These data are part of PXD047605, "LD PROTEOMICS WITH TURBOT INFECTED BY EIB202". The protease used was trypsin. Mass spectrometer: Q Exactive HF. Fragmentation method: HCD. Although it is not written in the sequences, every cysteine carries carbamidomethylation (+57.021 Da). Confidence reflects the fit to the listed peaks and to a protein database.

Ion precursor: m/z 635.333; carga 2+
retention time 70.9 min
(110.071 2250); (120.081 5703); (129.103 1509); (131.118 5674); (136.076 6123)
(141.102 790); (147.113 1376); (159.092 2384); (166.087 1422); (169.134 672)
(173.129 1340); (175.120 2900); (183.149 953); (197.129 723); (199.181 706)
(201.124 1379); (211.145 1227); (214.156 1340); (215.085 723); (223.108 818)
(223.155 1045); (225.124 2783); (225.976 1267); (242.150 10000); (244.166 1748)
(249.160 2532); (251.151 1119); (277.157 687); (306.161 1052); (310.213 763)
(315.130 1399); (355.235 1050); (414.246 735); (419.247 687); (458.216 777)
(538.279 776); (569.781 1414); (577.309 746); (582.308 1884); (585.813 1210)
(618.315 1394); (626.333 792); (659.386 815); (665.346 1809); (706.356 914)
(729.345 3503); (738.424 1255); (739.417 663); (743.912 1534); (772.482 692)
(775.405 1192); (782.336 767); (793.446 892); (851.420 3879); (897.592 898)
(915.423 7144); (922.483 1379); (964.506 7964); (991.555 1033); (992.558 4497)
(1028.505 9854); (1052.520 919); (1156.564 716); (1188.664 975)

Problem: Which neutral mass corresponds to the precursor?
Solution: 1268.651 Da, calculated as (m/z − 1.00728) × 2.

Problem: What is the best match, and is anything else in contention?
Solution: LQLWM[+15.9949]YLMR
Chance of being right: 90%

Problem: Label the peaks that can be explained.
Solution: 175.12 -> y1, 306.16 -> y2, 419.25 -> y3, 582.31 -> y4, 729.35 -> y5, 915.42 -> y6, 458.22 -> y6^2+, 1028.51 -> y7, 1156.56 -> y8, 242.15 -> b2, 355.24 -> b3, 851.42 -> b6, 964.51 -> b7, 665.35 -> y5-CH4SO, 225.12 -> b2-NH3, 214.16 -> a2, 626.33 -> p-H2O^2+, 249.16 -> int YL-CO, 277.16 -> int YL, 136.08 -> immonium Y, 159.09 -> immonium W

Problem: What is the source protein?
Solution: NADH dehydrogenase [ubiquinone] 1 alpha subcomplex subunit 10, mitochondrial (F2P81_021584, A0A6A4S1J9), residues 131 to 139 (other genes whose proteins hold it: 1).